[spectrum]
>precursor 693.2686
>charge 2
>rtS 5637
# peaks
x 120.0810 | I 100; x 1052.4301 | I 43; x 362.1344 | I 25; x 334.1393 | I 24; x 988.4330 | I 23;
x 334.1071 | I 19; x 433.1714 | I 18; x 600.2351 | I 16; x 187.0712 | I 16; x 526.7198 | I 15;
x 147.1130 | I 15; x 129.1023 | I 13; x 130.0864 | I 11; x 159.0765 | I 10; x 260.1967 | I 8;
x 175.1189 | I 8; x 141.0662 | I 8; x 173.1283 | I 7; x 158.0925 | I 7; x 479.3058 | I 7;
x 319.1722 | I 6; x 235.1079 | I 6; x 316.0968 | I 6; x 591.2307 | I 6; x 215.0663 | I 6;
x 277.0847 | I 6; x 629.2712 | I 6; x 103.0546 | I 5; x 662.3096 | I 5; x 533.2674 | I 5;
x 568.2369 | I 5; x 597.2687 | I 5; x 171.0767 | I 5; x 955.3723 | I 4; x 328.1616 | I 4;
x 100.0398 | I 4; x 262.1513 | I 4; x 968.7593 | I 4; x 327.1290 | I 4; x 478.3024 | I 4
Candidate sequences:
  GEM(ox)PNDESTM(ox)SR: 99%
Modified residues: oxidation on M3 and oxidation on M10
Formula: C51H84N16O25S2
Monoisotopic mass: 1384.5235 Da
Intensity explained: 41%
Bond coverage: 6 of 11
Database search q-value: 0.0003
Source protein: Uncharacterized protein (Bma-clik-1, A0A7I4NMH9)
Residues: 275-286
Protein's organism: Brugia malayi
Neutral mass: 1384.523 Da
Fragment annotation:
158.0925 y1-NH3
159.0765 a2
175.1189 y1
187.0712 b2
262.1513 y2
316.0968 b3-H2O
327.1290 int PND
334.1071 b3
526.7198 y9^2+
533.2674 y5-CH4SO
568.2369 y10-CH4SO^2+
591.2307 y10-H2O^2+
597.2687 y5
600.2351 y10^2+
662.3096 y6-CH4SO
955.3723 y8
988.4330 y9-CH4SO
1052.4301 y9

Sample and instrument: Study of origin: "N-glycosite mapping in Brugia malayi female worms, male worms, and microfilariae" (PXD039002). Sampled organism(s): Brugia malayi. Sample details: material: whole worms; time: adult male; treatment: PNGase F deglycosylation in 18O water; extract: total tryptic peptides (no enrichment). The digestion used trypsin. Instrument of acquisition: Q Exactive.